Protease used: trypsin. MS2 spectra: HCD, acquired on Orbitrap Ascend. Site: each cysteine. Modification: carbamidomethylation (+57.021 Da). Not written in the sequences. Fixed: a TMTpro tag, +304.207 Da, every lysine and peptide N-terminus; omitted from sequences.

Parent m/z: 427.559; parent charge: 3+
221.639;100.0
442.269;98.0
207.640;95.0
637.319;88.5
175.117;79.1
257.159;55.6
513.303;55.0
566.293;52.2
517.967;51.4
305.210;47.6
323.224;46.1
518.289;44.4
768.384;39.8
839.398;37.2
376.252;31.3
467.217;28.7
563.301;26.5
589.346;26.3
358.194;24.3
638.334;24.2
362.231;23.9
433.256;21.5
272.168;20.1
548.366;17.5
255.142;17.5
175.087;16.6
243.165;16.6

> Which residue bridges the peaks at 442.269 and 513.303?
The peaks are 71.034 apart, matching alanine (A) with residue mass 71.037.

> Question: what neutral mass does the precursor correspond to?
Taking the proton mass 1.00728 off the m/z and then multiplying by 3 gives 1279.655 Da.

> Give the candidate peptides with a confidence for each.
HAMAVYER
Reliability: confident, 99%

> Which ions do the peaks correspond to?
y1+ 175.117
b1++ 221.639
b2++ 257.159
tag ion 305.210
b4++ 358.194
b1+ 442.269
y3+ 467.217
b2+ 513.303
y4+ 566.293
y5+ 637.319
y6+ 768.384
y7+ 839.398

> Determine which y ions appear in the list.
y1, y3, y4, y5, y6 and y7.

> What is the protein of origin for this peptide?
Pre-mRNA-splicing factor SYF1 (XAB2, Q9HCS7, Homo sapiens), residues 611 to 618 (other genes whose proteins hold it: 1).